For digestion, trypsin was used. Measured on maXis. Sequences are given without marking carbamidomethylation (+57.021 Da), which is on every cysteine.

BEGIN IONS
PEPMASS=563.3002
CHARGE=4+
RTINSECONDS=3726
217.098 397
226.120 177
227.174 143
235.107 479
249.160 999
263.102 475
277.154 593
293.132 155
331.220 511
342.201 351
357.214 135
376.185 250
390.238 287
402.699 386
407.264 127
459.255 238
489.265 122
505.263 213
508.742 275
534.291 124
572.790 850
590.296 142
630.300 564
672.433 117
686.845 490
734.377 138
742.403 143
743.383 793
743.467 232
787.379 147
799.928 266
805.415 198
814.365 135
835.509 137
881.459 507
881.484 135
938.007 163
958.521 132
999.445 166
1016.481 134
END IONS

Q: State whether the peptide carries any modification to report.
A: The answer is no.

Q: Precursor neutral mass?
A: It comes to 2249.172 Da, via (m/z − 1.00728) × 4.

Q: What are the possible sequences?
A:
* FDLIYLILDKPDEQTDRR, 99%

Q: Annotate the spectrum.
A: 331.220 y2, 402.699 y6^2+, 1016.481 y8, 508.742 y8^2+, 572.790 y9^2+, 630.300 y10^2+, 686.845 y11^2+, 743.383 y12^2+, 799.928 y13^2+, 881.459 y14^2+, 938.007 y15^2+, 263.102 b2, 376.185 b3, 489.265 b4, 787.379 y6-17, 999.445 y8-17, 734.377 y12-18^2+, 235.107 a2, 227.174 int(LI), 249.160 int(IY-28), 277.154 int(IY), 342.201 int(DLI), 357.214 int(LDK), 390.238 int(LIY), 505.263 int(DLIY)

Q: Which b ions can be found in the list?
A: b2, b3 and b4.

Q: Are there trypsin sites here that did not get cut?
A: Yes: after R17 (1 in all).

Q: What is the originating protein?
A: DNA replication licensing factor MCM4 (MCM4, Q0WVF5), residues 619 to 636; it is shared, with other genes numbering 2.